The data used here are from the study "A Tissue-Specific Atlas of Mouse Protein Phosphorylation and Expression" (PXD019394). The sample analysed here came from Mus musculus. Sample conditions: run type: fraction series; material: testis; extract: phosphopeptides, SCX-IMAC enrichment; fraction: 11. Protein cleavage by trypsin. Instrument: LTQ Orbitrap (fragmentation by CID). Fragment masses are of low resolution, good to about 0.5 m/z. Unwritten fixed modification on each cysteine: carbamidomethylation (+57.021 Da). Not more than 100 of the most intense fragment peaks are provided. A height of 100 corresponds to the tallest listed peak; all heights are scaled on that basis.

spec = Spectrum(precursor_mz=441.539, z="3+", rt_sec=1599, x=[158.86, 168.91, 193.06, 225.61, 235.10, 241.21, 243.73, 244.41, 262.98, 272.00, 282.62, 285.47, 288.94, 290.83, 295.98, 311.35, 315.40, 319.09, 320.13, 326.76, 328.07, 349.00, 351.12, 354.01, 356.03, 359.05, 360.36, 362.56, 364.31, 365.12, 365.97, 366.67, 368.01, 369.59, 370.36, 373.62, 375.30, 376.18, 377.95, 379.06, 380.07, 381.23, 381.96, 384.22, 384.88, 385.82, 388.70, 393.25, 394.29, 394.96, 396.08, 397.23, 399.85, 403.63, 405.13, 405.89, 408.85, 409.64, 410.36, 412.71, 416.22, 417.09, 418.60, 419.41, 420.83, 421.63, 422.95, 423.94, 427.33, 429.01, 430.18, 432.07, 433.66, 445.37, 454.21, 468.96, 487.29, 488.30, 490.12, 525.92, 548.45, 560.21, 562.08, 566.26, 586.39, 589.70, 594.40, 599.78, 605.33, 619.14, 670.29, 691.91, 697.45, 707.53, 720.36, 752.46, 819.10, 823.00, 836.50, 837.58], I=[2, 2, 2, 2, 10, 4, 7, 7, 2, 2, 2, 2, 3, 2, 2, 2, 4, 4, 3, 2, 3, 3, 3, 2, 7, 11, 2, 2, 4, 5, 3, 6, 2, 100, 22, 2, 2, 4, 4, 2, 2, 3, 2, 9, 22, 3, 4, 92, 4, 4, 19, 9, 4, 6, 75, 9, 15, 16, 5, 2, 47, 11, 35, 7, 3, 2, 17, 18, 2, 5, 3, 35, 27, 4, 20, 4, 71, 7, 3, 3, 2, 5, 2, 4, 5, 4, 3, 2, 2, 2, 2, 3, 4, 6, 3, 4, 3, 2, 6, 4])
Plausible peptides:
1. QRMS(ph)PGVAGSPR: 0.99
Modifications: phosphorylation on S4 | Formula: C50H88N19O19PS | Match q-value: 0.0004 | Protein: Nuclear receptor coactivator 2 (Ncoa2, Q61026) | Residues: 490-501 | Order not fixed by the main ion series: Q1-G6, A8-G9, S10-R12
Ion assignments:
- y3, 359.05
- b6 2+ or b7-H3PO4 2+, 369.59
- b8-H3PO4 2+ or y9-H3PO4 2+, 405.13
- prec-H3PO4 3+, 408.85
- y4 or b3, 416.22
- b7 2+, 418.60
- b9-H3PO4 2+, 433.66
- y9 2+ or b8 2+, 454.21
- y5, 487.29
- y5 iso1, 488.30
- b11-H3PO4 2+, 525.92
- y6, 586.39
- b7, 836.50
- b7 iso1, 837.58